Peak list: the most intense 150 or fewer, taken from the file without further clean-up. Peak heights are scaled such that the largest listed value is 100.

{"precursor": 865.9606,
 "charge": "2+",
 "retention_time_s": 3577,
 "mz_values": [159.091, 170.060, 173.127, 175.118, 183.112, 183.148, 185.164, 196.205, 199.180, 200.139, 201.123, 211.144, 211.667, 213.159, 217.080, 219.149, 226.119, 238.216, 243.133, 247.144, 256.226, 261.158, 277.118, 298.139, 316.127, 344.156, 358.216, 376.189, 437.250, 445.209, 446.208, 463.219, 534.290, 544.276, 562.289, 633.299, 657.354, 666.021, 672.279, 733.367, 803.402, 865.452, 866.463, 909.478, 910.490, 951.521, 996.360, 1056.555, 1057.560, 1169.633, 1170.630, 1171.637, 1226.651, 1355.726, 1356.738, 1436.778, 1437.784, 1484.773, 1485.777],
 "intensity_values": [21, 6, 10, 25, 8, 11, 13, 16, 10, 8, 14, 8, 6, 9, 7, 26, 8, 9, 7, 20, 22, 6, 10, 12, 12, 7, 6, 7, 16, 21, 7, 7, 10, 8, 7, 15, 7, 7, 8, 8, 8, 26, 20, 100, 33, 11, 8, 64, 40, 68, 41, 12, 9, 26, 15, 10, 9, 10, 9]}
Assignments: [(909.48, "y7"), (1169.63, "y9"), (1056.56, "y8"), (1170.63, "y9 13C"), (1057.56, "y8 13C"), (910.49, "y7 13C"), (219.15, "a2"), (1355.73, "y11"), (175.12, "y1"), (445.21, "b4-H2O"), (247.14, "b2"), (437.25, "y3"), (1356.74, "y11 13C"), (185.16, "int VL-CO"), (1171.64, "y9 13C2"), (183.15, "int PI-CO"), (534.29, "a5"), (1484.77, "y12"), (277.12, "int FE"), (1485.78, "y12 13C"), (213.16, "int VL"), (211.14, "int PI"), (544.28, "b5-H2O"), (657.35, "b6-H2O"), (463.22, "b4"), (217.08, "int ES"), (376.19, "b3"), (562.29, "b5"), (261.16, "int LF")]
Leading candidate: VFESVLFPIFDYVR
Match probability: 99%
Could also be: none
Modifications: none | Chemical formula: C86H123N17O21 | Mass error: -0.7 ppm | Backbone bonds with an ion: 8 of 13 | Residues whose order the peaks leave open: V1-F2, P8-D11, Y12-V13

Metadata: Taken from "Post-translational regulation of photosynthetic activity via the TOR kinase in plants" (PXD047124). The biological material was derived from Nicotiana benthamiana. Recorded for this sample: material: leaf; treatment: biotin labelling; time: 30 min; extract: streptavidin enrichment of biotinylated proteins. Proteolysis was carried out with trypsin. The instrument in this experiment was Q Exactive; ions were fragmented by HCD.